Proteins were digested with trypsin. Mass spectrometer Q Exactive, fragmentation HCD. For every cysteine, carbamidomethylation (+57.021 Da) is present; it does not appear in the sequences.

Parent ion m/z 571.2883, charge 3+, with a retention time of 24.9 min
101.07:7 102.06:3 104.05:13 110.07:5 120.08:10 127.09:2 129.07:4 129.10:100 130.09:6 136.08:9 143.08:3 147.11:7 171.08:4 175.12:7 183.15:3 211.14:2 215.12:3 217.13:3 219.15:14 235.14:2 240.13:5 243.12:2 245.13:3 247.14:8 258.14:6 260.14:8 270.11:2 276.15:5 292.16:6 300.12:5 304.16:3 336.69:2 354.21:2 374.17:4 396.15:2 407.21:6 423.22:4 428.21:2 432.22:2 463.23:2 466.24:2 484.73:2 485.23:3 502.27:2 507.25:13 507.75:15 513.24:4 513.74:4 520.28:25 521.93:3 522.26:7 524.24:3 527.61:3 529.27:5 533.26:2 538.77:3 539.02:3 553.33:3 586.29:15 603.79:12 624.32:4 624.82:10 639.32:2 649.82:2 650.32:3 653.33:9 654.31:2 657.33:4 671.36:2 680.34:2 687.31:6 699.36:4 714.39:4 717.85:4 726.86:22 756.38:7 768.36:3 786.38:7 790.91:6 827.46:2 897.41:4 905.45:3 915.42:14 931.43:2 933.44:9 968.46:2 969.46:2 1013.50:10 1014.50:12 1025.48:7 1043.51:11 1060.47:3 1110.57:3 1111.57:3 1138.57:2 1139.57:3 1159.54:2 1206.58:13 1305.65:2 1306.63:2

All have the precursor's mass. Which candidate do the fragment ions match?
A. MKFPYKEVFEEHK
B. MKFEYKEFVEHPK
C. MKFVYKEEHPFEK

C, MKFVYKEEHPFEK.

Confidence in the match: confident
Ion assignments: 102.06 [immonium E] | 104.05 [immonium M] | 110.07 [immonium H] | 120.08 [immonium F] | 129.10 [y1-H2O] | 130.09 [y1-NH3] | 136.08 [immonium Y] | 147.11 [y1] | 243.12 [b2-NH3] | 245.13 [b4-NH3²⁺] | 258.14 [y2-H2O] | 260.14 [b2] | 276.15 [y2] | 374.17 [int PFE] | 396.15 [int EEH] | 407.21 [b3] | 423.22 [y3] | 502.27 [y4-H2O] | 513.74 [y8-NH3²⁺] | 520.28 [y4] | 522.26 [y8²⁺] | 524.24 [int KEEH] | 527.61 [y12³⁺] | 603.79 [y9²⁺] | 639.32 [y5-H2O] | 653.33 [y10²⁺] | 657.33 [y5] | 717.85 [y11-H2O²⁺] | 726.86 [y11²⁺] | 768.36 [y6-H2O] | 786.38 [y6] | 790.91 [y12²⁺] | 897.41 [y7-H2O] | 915.42 [y7] | 1043.51 [y8] | 1206.58 [y9] | 1305.65 [y10]